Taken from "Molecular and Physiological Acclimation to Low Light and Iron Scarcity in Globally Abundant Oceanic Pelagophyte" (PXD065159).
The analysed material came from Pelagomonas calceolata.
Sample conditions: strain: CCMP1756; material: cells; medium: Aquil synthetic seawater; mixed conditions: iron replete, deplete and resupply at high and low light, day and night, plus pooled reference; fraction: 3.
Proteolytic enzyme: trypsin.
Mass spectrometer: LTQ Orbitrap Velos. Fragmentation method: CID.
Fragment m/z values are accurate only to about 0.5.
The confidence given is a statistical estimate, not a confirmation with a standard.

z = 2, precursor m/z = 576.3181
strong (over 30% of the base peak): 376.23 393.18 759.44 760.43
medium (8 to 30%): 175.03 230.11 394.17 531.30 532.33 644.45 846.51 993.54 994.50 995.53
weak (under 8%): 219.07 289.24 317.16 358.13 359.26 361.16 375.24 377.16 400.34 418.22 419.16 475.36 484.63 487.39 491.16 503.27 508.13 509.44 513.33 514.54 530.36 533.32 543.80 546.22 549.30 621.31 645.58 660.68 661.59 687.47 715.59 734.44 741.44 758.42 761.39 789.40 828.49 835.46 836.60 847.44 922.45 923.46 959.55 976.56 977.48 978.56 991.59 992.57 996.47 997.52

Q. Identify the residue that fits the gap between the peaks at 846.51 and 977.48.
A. Delta = 130.97; match: methionine (M) (residue mass 131.04).

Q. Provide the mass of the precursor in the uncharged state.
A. Neutral mass: 1150.622 Da; formula: (m/z − 1.00728) × 2.

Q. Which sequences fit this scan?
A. {"(tmt)-STLLDSMR": "99%"}

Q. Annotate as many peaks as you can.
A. 175.03 [y1], 317.16 [b1], 375.24 [y3-H2O], 376.23 [y3-NH3], 377.16 [y3-NH3 M+1], 393.18 [y3], 394.17 [y3 M+1], 418.22 [b2], 491.16 [y4-NH3], 503.27 [a3], 508.13 [y4], 513.33 [b3-H2O], 531.30 [b3], 621.31 [y5], 644.45 [b4], 645.58 [b4 M+1], 734.44 [y6], 741.44 [b5-H2O], 759.44 [b5], 760.43 [b5 M+1], 828.49 [b6-H2O], 835.46 [y7], 836.60 [y7 M+1], 846.51 [b6], 847.44 [b6 M+1], 959.55 [b7-H2O], 977.48 [b7], 978.56 [b7 M+1]